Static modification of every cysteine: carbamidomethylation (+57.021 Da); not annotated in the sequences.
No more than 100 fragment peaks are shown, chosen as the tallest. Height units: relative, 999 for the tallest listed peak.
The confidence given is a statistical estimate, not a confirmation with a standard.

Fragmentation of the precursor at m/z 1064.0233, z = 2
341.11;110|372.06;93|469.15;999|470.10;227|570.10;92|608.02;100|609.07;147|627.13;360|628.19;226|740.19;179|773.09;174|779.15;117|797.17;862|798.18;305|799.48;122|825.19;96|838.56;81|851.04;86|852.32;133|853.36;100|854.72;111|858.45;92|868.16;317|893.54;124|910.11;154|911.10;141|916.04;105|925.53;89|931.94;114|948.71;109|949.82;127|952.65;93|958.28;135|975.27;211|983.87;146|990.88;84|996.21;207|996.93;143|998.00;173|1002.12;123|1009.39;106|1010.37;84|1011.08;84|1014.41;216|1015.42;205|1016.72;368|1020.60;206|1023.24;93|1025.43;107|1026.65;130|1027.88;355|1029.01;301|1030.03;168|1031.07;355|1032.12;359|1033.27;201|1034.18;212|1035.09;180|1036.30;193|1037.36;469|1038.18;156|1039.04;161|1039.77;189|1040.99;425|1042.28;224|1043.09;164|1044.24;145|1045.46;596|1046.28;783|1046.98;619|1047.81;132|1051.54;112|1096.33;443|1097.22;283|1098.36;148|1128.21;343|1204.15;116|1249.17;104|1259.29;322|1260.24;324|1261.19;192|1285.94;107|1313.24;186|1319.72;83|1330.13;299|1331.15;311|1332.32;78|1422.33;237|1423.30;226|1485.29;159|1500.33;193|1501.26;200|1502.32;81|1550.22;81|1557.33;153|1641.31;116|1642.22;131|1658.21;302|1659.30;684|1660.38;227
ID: NYLDAQYYGEIGIGTPPQK (secure, 99%)
Molecular formula: C97H143N23O31
Monoisotopic mass: 2126.0320 Da
Error: +0.0 ppm
Explained intensity: 30%
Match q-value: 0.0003
Residues whose order the peaks leave open: N1-Q6, G9-E10, P17-K19
Marked peaks: {"372.06": "y3", "469.15": "y4", "470.10": "y4+i", "570.10": "y5", "609.07": "y6-H2O", "627.13": "y6", "740.19": "y7", "779.15": "y8-H2O", "797.17": "y8", "798.18": "y8+i", "851.04": "b7-NH3", "868.16": "b7", "910.11": "y9", "1031.07": "b8", "1096.33": "y11", "1097.22": "y11+i", "1259.29": "y12", "1313.24": "b11-NH3", "1422.33": "y13", "1423.30": "y13+i", "1500.33": "b13", "1501.26": "b13+i", "1557.33": "b14"}

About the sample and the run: Proteolysis: trypsin. Fragmentation mode: CID. Fragment m/z values are accurate only to about 0.5.